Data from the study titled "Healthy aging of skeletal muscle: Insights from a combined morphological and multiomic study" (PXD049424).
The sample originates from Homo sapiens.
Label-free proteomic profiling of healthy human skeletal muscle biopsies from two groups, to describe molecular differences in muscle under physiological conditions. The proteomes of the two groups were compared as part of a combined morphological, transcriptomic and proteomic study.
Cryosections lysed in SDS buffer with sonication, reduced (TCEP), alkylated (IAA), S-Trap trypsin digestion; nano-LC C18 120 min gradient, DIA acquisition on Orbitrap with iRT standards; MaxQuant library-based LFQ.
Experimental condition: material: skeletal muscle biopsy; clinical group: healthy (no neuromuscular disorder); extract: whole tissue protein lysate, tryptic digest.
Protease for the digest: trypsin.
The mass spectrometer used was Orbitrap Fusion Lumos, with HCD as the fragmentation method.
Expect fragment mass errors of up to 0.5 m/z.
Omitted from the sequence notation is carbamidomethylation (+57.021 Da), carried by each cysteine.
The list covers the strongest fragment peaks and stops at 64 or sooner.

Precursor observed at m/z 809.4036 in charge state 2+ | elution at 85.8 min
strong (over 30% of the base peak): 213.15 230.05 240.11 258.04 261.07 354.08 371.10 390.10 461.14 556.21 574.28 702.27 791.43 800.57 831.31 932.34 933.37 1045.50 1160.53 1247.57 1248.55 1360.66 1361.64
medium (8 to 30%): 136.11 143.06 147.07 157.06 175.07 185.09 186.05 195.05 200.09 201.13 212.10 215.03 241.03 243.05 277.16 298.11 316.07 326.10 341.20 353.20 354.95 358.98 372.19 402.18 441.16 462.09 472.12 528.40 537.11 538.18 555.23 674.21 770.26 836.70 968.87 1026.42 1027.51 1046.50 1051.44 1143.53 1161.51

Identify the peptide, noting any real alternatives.
- QEISDLTEQIAEGGK (prob. 99%)

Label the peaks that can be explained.
y1: 147.07
a2: 230.05
b2-H2O: 240.11
y3-H2O: 243.05
b2: 258.04
y3: 261.07
b3-H2O: 353.20
b3-NH3: 354.08
b3-NH3+i: 354.95
b3: 371.10
y4: 390.10
b4-NH3: 441.16
y5: 461.14
y5+i: 462.09
b5-H2O: 555.23
b5-NH3 or y6-H2O: 556.21
y6: 574.28
y7: 702.27
b7-NH3: 770.26
parent-H2O^2: 800.57
y8: 831.31
y9: 932.34
y9+i: 933.37
b9-H2O: 1026.42
y10-H2O or b9-NH3: 1027.51
y10: 1045.50
y10+i: 1046.50
y11-NH3: 1143.53
y11: 1160.53
y11+i: 1161.51
y12: 1247.57
y12+i: 1248.55
y13: 1360.66
y13+i: 1361.64

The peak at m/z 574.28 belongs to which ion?
m/z 574.28 is assigned as y6, that is, the last 6 residues (IAEGGK), charge 1+.

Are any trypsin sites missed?
No missed sites.

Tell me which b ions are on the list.
b2 and b3.

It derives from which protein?
Myosin-2 (MYH2, Q9UKX2), residues 1513 to 1527 (other genes whose proteins hold it: 3).